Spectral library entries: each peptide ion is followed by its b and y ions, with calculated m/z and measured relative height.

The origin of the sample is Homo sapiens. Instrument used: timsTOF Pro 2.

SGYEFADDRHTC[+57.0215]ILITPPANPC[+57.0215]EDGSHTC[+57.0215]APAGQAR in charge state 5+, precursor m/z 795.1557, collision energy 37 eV
431.236:732 y4
437.167:237 b4
466.224:722 y9++
502.273:860 y5
578.270:514 y11++
599.326:999 y6
606.781:485 y12++
640.271:574 b11++
655.272:594 b6
664.294:218 y13++
670.363:524 y7
720.286:801 b12++
728.815:435 y14++
776.828:880 b13++
808.831:455 y15++
830.394:228 y8
833.370:435 b14++
857.357:148 y16++
889.912:722 b15++
931.441:583 y9
940.436:435 b16++
1068.500:119 y10
1130.029:435 b20++
1212.554:99 y12

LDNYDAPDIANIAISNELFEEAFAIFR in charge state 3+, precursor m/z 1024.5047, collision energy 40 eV
506.309:494 y4
621.251:110 b5
653.377:307 y5
686.351:670 y11++
692.289:746 b6
853.457:746 y7
982.499:110 y8
1017.452:538 b9
1129.568:230 y9
1242.652:999 y10
1315.616:165 b12

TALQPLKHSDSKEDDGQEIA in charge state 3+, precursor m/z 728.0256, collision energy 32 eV
332.182:258 y3
414.235:276 b4
445.266:336 b8++
488.782:999 b9++
517.262:431 y5
546.296:284 b10++
653.859:344 b12++
747.316:508 y7
833.408:181 b15++
836.395:534 y15++
861.918:86 b16++
884.921:319 y16++
925.948:207 b17++
990.469:758 b18++
1005.492:370 y18++
1091.485:207 y10

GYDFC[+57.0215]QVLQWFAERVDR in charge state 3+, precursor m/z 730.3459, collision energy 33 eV
221.092:674 b2
336.119:674 b3
446.735:294 y7++
483.187:341 b4
539.775:465 y8++
545.315:635 y4
603.804:751 y9++
643.218:364 b5
660.346:829 y10++
709.881:596 y11++
773.910:829 y12++
853.925:914 y13++
927.459:596 y14++
984.973:999 y15++
1297.567:93 b10

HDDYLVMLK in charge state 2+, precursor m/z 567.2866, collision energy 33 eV
260.197:160 y2
368.120:154 b3
391.237:62 y3
490.306:228 y4
531.183:999 b4
603.390:154 y5
644.267:518 b5
743.336:734 b6
874.376:136 b7
881.480:136 y7
996.507:185 y8